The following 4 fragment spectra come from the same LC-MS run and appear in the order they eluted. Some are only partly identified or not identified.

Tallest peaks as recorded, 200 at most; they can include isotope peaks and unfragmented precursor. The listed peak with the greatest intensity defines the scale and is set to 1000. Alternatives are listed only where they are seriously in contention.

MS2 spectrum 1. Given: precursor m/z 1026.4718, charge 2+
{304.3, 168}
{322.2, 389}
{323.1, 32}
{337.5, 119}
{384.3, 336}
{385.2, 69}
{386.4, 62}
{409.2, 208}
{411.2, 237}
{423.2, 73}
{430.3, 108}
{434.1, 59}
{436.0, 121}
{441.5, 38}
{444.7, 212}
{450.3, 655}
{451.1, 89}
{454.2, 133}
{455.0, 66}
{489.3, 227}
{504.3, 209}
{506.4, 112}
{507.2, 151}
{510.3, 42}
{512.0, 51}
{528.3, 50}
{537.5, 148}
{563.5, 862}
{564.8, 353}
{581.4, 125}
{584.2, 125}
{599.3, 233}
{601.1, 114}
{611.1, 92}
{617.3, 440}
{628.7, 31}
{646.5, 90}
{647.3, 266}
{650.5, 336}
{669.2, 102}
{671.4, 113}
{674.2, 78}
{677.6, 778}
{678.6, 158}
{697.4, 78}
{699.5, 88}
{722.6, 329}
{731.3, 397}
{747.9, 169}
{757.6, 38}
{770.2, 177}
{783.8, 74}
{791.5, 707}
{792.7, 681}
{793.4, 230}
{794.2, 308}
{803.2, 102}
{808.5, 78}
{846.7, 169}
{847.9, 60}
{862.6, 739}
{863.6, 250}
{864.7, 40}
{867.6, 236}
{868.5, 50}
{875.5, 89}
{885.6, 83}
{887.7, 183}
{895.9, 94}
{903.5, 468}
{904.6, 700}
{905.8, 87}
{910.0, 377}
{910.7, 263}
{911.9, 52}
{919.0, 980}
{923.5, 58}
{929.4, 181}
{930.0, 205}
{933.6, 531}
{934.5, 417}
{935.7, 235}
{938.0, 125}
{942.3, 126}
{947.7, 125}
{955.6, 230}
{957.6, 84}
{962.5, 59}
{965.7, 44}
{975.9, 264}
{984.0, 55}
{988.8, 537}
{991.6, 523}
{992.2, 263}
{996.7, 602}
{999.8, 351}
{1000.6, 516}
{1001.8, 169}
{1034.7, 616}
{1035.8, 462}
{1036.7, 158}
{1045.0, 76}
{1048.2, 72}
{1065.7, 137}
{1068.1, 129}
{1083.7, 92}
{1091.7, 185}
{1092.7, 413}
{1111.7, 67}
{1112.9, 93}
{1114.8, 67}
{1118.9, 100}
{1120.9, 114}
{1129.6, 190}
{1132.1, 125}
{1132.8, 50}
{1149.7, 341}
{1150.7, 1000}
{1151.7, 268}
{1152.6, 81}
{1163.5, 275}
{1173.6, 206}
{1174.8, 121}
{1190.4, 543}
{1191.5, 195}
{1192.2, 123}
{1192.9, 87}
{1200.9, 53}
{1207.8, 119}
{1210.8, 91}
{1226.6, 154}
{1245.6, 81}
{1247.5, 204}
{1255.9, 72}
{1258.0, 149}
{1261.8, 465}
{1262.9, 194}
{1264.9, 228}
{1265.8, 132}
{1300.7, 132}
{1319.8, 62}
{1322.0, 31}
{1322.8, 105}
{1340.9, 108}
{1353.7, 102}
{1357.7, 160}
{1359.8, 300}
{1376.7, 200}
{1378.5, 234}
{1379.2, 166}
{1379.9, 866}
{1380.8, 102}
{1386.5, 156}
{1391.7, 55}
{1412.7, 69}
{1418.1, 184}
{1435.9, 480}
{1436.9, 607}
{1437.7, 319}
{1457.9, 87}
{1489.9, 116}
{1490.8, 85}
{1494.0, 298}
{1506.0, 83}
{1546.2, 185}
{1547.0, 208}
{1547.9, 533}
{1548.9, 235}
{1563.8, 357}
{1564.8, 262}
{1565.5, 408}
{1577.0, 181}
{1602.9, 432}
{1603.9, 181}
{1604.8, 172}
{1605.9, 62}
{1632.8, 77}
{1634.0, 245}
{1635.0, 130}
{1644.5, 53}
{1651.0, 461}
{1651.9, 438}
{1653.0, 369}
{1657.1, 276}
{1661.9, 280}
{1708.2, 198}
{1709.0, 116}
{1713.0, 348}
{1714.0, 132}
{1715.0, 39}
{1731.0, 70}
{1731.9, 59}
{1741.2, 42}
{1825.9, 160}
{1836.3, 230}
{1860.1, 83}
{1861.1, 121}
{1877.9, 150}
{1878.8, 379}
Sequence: SEK(+57.02)SQGGGDDTAANNIQFR
Confidence in the match: tentative, 40%
Could also be: SE(+57.02)KSQGGGDDTAANNIQFR (doubtful, 30%)
What each peak is (best match): y4 (563.5), y5 (677.6), y7 (862.6), y6 (791.5), y3 (450.3), y9 (1034.7), y8 (933.6), b10-H2O (1000.6), y14 (1435.9), b9 (903.5), b13 (1261.8), y9 isotope (1035.8), y16 (1651.0), b5 (617.3), y16 isotope (1651.9), b16 (1602.9), b7 (731.3), y2 (322.2), y15 (1563.8), y10 (1149.7), b3-H2O (384.3), y15 isotope (1564.8), y7 isotope (863.6), y11 (1264.9), b4 (489.3), b12-NH3 (1173.6), b13 isotope (1262.9), b16 isotope (1603.9), y2-H2O (304.3), b14-H2O (1357.7), y5 isotope (678.6), b18 (1877.9), y11 isotope (1265.8), b12-NH3 isotope (1174.8), b15 (1489.9), a6 (646.5), y3 isotope (451.1), b15 isotope (1490.8), b9-H2O (885.6), b18-H2O (1860.1), y16-H2O (1632.8), b17 (1731.0), b17 isotope (1731.9), y10-NH3 (1132.8)

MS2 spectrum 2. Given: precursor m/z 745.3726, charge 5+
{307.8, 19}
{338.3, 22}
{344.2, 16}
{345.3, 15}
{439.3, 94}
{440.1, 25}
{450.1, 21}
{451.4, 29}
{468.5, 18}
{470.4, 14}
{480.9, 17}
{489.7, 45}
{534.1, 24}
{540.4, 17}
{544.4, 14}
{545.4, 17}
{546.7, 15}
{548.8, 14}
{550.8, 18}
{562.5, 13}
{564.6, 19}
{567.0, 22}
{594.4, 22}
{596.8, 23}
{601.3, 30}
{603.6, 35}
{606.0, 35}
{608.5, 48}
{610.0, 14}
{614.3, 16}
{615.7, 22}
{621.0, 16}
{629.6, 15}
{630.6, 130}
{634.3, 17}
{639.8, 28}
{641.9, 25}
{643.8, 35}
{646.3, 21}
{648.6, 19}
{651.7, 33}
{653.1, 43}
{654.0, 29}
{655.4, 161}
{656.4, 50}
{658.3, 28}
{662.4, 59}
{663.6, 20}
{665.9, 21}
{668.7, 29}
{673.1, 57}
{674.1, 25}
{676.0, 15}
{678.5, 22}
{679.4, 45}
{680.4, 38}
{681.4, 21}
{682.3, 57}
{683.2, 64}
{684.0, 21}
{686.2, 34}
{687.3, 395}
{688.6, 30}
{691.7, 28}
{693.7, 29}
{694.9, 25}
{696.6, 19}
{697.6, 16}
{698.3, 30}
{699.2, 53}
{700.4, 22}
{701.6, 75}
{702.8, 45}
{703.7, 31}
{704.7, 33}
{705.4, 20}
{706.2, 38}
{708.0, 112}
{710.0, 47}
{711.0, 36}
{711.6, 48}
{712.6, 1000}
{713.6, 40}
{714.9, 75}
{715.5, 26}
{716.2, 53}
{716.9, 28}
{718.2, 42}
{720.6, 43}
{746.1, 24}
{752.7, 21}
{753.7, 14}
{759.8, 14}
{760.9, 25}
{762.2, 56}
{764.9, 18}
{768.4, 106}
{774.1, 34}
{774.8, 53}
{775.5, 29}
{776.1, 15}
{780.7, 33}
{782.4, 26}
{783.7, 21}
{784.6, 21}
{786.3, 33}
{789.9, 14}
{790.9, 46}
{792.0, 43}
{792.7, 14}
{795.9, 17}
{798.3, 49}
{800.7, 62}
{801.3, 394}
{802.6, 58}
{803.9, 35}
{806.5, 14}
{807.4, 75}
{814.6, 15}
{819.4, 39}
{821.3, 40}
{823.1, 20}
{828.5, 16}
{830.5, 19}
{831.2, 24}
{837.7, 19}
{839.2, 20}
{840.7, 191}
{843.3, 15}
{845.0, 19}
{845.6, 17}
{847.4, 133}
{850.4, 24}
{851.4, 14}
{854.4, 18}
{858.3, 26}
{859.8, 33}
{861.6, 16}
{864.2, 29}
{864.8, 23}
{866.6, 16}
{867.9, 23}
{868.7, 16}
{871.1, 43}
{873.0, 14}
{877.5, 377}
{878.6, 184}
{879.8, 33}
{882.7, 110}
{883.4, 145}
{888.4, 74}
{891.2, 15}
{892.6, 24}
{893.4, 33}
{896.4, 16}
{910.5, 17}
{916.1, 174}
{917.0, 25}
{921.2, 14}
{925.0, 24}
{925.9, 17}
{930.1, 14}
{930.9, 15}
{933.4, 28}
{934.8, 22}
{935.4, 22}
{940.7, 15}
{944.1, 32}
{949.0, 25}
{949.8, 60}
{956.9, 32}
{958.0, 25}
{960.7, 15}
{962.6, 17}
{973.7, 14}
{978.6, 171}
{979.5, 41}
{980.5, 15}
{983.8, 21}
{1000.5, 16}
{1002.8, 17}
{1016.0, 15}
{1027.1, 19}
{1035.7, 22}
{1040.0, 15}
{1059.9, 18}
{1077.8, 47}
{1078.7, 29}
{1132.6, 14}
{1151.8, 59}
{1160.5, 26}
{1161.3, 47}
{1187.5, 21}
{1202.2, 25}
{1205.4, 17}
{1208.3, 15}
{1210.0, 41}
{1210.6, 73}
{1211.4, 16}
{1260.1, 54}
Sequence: HSSLNAAHNTVTFAAGLH(+57.02)EC(+57.02)GSVVQVTPDTLIYR
Confidence in the match: doubtful, 20%
Could also be: H(+57.02)SSLNAAHNTVTFAAGLHEC(+57.02)GSVVQVTPDTLIYR (doubtful, 5%); HSSLNAAH(+57.02)NTVTFAAGLHEC(+57.02)GSVVQVTPDTLIYR (doubtful, 5%)
What each peak is (best match): b8-NH3 or b23-H2O+++ (801.3), y7 (877.5), y7 isotope (878.6), b26+++ (916.1), y8 (978.6), b17++ (847.4), b25+++ (882.7), b22-H2O+++ or b22-NH3+++ (768.4), y7++ (439.3), y8 isotope (979.5)

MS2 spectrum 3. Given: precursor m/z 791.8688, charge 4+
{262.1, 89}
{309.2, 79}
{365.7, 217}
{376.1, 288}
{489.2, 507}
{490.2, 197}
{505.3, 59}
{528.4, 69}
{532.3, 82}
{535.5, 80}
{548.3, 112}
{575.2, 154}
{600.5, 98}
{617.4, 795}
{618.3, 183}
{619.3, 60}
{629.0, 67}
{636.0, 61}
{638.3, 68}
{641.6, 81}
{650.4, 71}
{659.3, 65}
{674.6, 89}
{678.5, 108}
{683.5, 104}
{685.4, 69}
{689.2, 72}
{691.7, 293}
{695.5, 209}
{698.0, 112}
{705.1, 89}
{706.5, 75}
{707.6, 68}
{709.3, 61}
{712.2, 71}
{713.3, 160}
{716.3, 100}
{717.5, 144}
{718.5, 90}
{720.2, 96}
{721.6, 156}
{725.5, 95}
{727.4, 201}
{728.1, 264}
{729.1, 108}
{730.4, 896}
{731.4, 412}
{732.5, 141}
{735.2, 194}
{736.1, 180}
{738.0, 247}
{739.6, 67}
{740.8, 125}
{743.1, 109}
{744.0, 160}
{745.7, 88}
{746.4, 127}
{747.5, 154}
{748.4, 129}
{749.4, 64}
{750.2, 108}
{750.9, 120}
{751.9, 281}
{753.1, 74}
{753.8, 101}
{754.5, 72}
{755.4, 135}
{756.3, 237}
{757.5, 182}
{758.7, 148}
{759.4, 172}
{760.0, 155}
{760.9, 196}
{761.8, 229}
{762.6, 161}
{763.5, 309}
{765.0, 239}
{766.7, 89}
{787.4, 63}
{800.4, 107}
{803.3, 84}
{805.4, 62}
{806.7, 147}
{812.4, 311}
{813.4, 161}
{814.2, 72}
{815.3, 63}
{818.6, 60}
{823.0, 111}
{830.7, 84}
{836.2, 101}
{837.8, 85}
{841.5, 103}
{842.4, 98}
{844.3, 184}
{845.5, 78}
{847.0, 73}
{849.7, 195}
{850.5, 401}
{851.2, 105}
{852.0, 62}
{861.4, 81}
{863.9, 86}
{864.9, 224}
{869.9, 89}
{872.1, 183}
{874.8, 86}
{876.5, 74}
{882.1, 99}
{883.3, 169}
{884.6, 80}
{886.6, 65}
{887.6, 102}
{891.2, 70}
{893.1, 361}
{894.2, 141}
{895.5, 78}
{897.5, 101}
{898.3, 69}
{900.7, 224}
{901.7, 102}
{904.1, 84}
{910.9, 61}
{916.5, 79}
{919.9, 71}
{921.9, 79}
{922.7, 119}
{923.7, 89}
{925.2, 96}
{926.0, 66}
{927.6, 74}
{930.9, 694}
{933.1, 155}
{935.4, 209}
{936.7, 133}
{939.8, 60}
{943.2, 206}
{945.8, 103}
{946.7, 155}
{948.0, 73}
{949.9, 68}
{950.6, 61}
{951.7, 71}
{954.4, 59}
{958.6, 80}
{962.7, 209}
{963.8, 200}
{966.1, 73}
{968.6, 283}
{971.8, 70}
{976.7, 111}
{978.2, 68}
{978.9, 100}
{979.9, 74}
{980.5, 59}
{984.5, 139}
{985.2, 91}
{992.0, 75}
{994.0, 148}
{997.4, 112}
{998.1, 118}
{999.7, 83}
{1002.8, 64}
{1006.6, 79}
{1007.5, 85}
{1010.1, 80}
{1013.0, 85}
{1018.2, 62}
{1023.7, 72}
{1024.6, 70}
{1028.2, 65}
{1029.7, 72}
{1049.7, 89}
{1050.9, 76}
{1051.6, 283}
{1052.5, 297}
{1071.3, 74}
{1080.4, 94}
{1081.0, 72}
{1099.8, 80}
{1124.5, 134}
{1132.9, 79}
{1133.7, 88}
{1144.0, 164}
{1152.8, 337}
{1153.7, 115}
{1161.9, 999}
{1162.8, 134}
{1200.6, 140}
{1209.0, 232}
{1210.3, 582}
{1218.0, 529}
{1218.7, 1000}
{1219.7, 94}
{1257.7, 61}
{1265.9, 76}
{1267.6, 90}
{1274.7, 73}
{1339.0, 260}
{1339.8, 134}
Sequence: FESN(+0.98)FNTQATNRNTDGSTDYGILQINSR
Confidence in the match: doubtful, 35%
Could also be: FESNFN(+0.98)TQATNRNTDGSTDYGILQINSR (doubtful, 35%); FESNFNTQATNRN(+0.98)TDGSTDYGILQINSR (doubtful, 10%); FESNFNTQATN(+0.98)RNTDGSTDYGILQINSR (doubtful, 10%)
Protein's organism: Gallus gallus
What each peak is (best match): b21++ (1161.9), y6 (730.4), y5 (617.4), b22++ (1218.0), y4 (489.2), y6 isotope (731.4), b13++ (763.5), y3 (376.1), b19++ (1051.6), y4 isotope (490.2), y5 isotope (618.3), b18++ (994.0), y2 (262.1)

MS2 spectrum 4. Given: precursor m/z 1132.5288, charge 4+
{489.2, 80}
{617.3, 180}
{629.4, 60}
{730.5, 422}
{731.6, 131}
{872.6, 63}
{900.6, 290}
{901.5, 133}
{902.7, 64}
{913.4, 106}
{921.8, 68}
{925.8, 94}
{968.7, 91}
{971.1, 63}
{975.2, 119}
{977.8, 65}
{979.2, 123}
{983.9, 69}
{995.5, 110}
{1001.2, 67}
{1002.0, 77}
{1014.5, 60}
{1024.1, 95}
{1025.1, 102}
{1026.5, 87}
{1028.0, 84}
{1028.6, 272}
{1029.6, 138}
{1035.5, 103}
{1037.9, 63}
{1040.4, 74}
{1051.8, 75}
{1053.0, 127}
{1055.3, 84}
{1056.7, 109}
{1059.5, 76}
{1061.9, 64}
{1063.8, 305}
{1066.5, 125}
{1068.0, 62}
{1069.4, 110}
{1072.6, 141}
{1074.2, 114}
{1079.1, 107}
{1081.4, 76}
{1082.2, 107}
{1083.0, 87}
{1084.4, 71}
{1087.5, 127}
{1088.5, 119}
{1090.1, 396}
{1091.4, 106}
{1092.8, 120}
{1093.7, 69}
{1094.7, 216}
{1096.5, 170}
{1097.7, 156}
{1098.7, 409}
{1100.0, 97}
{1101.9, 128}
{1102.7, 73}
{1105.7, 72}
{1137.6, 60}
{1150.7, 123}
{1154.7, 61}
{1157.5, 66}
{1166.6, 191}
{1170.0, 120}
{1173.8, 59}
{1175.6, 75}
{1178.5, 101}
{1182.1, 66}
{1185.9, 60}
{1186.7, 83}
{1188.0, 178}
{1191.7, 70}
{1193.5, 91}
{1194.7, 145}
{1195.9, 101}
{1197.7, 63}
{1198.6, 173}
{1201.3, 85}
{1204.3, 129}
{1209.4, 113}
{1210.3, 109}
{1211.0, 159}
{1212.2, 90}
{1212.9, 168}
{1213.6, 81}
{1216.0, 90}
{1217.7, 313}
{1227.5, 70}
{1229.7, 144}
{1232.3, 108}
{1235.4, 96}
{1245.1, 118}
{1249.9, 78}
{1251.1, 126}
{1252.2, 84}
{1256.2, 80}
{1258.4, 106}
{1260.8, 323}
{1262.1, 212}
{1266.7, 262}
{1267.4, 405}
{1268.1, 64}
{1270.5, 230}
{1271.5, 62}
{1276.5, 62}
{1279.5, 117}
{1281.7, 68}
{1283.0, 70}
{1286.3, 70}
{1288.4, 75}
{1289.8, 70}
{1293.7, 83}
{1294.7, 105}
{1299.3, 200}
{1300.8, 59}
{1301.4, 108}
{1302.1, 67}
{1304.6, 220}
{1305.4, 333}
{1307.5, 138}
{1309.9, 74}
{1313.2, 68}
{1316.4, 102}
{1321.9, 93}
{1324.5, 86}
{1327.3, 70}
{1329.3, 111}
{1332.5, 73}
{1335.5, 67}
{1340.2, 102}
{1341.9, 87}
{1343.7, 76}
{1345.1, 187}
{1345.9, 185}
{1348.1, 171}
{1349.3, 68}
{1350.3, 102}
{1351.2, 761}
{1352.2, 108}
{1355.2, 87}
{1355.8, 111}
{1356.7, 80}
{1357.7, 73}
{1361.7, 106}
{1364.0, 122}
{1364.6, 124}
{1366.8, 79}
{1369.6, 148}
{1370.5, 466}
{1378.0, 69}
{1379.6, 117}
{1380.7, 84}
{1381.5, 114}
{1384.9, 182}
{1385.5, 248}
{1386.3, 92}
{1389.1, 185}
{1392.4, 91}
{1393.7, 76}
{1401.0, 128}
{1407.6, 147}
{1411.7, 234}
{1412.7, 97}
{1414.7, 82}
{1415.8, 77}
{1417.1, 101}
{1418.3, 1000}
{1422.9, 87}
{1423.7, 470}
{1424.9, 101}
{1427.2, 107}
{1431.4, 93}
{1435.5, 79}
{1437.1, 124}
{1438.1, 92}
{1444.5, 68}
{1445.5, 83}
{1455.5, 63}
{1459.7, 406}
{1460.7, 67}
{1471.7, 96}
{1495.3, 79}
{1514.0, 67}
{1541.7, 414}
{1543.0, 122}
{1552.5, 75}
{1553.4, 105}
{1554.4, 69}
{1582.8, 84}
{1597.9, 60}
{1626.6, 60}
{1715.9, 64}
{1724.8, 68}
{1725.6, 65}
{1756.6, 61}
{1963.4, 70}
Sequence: no reliable match

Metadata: Species: Gallus gallus. Experimental condition: strain: Lohmann Tradition laying hens; material: egg vitelline membrane; time: 28 days storage; treatment: storage at 20 °C. Proteolysis: trypsin. MS instrument: LTQ Orbitrap Velos. Fragment tolerance: 0.5 m/z.